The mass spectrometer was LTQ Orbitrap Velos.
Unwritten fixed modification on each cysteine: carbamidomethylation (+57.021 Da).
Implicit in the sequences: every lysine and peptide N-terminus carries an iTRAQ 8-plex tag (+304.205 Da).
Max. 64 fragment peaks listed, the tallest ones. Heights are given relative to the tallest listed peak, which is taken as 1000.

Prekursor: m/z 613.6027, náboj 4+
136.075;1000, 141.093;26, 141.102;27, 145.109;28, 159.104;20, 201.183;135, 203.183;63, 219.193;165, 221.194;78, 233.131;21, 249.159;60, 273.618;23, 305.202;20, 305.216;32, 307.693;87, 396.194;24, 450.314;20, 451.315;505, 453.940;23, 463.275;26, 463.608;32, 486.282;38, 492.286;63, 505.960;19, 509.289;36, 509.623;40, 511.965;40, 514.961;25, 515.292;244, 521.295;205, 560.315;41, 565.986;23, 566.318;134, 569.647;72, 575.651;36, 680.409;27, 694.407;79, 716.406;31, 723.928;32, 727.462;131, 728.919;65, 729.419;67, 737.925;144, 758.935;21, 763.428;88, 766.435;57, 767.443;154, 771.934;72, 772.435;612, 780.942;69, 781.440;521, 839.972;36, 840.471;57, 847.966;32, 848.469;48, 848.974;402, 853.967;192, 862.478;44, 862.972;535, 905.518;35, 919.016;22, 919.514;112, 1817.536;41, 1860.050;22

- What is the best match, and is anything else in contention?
  KRTETYSSYIYK
Probability correct: 0.98

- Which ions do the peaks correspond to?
  imm(Y) at 136.075, whole tag at 305.216, y2^2 at 307.693, y1 at 451.315, b6^3 at 463.275, b6^3+i at 463.608, b7^3 at 492.286, b8^3 at 521.295, b9^3 at 575.651, b6^2 at 694.407, y3 at 727.462, b7-H2O^2 at 728.919, b7-H2O^2+i at 729.419, b7^2 at 737.925, b8-H2O^2 at 772.435, b8^2 at 781.440, b9-H2O^2 at 853.967, b9^2 at 862.972, b10^2 at 919.514

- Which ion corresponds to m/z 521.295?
  Identity of m/z 521.295: b8^3 - the first 8 residues (KRTETYSS), charge 3+.

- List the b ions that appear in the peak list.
  b6, b7, b8, b9 and b10.